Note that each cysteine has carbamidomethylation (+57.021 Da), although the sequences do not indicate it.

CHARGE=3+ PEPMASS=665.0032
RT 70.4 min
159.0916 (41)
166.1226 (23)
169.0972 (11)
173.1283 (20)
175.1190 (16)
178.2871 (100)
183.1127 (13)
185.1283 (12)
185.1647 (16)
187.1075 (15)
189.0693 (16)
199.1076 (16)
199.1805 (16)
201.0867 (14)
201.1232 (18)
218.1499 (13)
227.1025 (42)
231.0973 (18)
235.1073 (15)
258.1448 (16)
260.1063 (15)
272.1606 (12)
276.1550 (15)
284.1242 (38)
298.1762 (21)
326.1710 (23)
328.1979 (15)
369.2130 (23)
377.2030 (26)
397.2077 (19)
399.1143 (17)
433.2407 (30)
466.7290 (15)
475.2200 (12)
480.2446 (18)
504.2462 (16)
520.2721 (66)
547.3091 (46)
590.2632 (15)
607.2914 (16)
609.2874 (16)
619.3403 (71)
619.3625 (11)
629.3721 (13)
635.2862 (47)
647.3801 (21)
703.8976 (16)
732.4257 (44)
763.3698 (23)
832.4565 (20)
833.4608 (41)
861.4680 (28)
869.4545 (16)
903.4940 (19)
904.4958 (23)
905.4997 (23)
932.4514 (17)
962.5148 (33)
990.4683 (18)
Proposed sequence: MGAEFVPADLTELVSSQAK
Reliability: 0.99
Modified residues: none; Chemical formula: C87H141N21O30S; Calculated monoisotopic mass: 1991.9874 Da; Mass error: +0.2 ppm; Cleavages seen: 10 of 18; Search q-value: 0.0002; Precursor neutral mass: 1991.988 Da
Interpreted peaks: [(189.0693, "b2"), (201.1232, "y2-NH3"), (218.1499, "y2"), (260.1063, "b3"), (284.1242, "internal-PAD"), (328.1979, "y3-H2O"), (397.2077, "internal-PADL"), (433.2407, "y4"), (520.2721, "y5"), (607.2914, "a6"), (619.3403, "y6"), (635.2862, "b6"), (732.4257, "y7"), (861.4680, "y8"), (962.5148, "y9")]

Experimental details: Organism(s): Escherichia coli. Proteolysis was carried out with trypsin. Instrument of acquisition: Orbitrap Fusion Lumos.